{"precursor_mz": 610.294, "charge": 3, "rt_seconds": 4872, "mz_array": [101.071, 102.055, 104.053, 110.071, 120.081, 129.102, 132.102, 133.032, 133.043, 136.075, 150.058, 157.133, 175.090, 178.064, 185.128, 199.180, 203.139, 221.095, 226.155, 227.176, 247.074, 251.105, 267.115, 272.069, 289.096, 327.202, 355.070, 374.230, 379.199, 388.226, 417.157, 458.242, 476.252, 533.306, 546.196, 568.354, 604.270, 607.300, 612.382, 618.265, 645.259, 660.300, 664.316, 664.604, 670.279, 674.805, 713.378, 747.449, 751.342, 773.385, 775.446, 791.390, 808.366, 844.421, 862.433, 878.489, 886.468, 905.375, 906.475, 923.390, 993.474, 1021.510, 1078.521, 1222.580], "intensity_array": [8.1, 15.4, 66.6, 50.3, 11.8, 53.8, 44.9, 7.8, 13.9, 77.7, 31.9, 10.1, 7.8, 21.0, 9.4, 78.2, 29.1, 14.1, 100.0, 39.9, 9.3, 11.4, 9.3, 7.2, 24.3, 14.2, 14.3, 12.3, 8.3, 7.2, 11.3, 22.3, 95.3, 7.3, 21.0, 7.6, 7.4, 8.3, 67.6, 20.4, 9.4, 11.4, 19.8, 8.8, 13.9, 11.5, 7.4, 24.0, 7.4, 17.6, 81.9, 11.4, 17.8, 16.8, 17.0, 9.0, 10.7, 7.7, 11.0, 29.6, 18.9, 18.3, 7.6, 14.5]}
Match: IRLTQYMDGSGMPKTM (99%)
PTMs: none | Intensity explained: 52% | Protein: Calcium/calmodulin-dependent protein kinase type II subunit delta (CAMK2D, Q13557) | Protein positions: 432-447 | Protein's organism: Homo sapiens | Precursor neutral mass: 1827.860 Da | Specificity: one end was not made by the enzyme | Order not shown by the fragments: I1-Q5
Fragment matches:
226.16: internal-PK
476.25: y4
775.45: b6
136.08: Y immonium
612.38: b5
104.05: M immonium
150.06: y1
923.39: y9
747.45: a6
458.24: y4-H2O
664.32: y6
1021.51: b8
808.37: y8
1222.58: b11
327.20: internal-PKT
251.11: y2
906.48: b7
247.07: internal-MD
878.49: a7
379.20: y3
607.30: y5
101.07: Q immonium
905.38: y9-H2O
1078.52: b9
751.34: y7
388.23: b6++

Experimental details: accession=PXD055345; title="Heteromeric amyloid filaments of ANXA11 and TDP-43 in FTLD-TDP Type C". The sample comes from Homo sapiens. Recorded for this sample: material: prefrontal cortex, sarkosyl-insoluble filament extract; clinical group: FTLD-TDP type C; extract: sarkosyl-insoluble, chymotrypsin digest; fraction: 2. enzyme=chymotrypsin. Instrument = Q Exactive Plus; fragmentation = HCD.